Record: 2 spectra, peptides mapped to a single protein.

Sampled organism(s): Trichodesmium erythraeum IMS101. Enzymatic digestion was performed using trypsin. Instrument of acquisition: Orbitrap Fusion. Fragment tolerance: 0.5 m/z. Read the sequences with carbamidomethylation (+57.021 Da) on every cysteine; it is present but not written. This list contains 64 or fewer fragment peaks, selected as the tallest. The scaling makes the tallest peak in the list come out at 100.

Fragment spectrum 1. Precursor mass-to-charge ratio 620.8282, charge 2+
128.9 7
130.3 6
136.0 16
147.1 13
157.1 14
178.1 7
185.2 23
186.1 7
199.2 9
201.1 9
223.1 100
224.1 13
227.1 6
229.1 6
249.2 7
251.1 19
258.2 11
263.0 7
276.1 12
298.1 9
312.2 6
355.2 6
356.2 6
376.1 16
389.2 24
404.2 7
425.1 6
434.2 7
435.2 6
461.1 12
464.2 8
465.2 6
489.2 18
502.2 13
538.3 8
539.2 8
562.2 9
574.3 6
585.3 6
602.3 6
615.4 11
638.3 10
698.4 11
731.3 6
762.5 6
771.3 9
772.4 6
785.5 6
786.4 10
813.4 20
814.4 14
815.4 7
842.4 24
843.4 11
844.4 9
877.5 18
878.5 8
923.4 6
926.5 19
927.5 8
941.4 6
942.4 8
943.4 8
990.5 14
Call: SYLDM[+15.9949]LILEK
Estimated confidence: confident
Annotation:
223.1 a2
389.2 y3
251.1 b2
877.5 y7
136.0 Imm-Y
990.5 y8
147.1 y1
502.2 y4
461.1 b4-H2O
276.1 y2
615.4 y5
258.2 y2-H2O
878.5 y7 13C
762.5 y6

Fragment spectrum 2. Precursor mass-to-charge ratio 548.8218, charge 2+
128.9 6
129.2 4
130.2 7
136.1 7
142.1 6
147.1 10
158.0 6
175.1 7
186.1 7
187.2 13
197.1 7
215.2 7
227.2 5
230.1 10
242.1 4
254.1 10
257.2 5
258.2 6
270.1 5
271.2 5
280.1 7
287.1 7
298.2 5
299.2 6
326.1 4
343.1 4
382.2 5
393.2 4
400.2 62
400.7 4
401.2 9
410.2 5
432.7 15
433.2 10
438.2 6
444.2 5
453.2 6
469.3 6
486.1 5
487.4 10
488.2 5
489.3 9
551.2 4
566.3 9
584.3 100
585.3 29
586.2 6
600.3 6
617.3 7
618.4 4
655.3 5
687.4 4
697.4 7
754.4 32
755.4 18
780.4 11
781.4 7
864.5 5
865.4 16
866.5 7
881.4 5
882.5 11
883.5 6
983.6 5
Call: LTQGIPSPGVK
Estimated confidence: confident
Annotation:
584.3 y6
400.2 y4 or b4
754.4 y8
585.3 y6 13C
755.4 y8 13C
865.4 y9-NH3
432.7 y9-H2O++
187.2 a2
882.5 y9
147.1 y1
487.4 y5
566.3 y6-H2O
197.1 b2-H2O
866.5 y9-NH3 13C
215.2 b2
883.5 y9 13C
469.3 y5-H2O
983.6 y10
864.5 y9-H2O
343.1 b3
129.2 y1-H2O
326.1 b3-NH3

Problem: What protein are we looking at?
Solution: Methyltransferase type 11 (Tery_1479, Q115Q6).